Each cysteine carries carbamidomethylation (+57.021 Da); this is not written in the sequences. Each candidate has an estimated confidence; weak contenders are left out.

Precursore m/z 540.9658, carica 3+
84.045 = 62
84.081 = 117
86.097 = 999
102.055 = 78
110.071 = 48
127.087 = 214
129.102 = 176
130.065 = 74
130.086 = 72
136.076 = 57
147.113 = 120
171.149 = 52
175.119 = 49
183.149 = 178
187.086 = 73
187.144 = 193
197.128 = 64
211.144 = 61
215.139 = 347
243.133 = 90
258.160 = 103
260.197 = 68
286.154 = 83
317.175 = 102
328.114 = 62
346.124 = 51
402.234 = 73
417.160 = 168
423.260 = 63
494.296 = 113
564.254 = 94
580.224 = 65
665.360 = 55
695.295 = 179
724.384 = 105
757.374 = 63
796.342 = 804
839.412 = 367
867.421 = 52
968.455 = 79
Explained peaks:
84.045 → imm E-H2O
84.081 → imm K-NH3
86.097 → imm L/I
102.055 → imm E
129.102 → y1-H2O+
130.086 → y1-NH3+
147.113 → y1+
197.128 → b2+
402.234 → y4+
757.374 → y7+
Interpretation: VPIPIKESPEEPSAK
Match confidence: 0.90
Next best: none
PTMs: none; Formula: C73H121N17O24; Calculated monoisotopic mass: 1619.8770 Da; Mass error: -0.9 ppm; Cleavages seen: 4 of 14; Protein match: U5 small nuclear ribonucleoprotein 200 kDa helicase (A0A3Q0KK47); Neutral mass: 1619.876 Da; Stretches of unproven order: V1-P2, I3-S8, P9-E11, P12-A14
Probable second peptide in the scan: LEDTEAYIK (2+), giving b2+ 243.133, y2+ 260.197, y3+ 423.260, y4+ 494.296, y6+ 724.384, y7+ 839.412, y8+ 968.455

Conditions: Origin (species): Schistosoma mansoni. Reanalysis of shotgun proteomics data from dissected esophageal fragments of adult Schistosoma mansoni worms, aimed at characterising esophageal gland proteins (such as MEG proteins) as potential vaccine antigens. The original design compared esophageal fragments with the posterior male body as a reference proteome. Recorded for this sample: material: esophageal fragment of adult worm; time: adult, 45 days after mouse infection. Protein cleavage by trypsin. Tandem mass spectra were obtained on Q Exactive HF.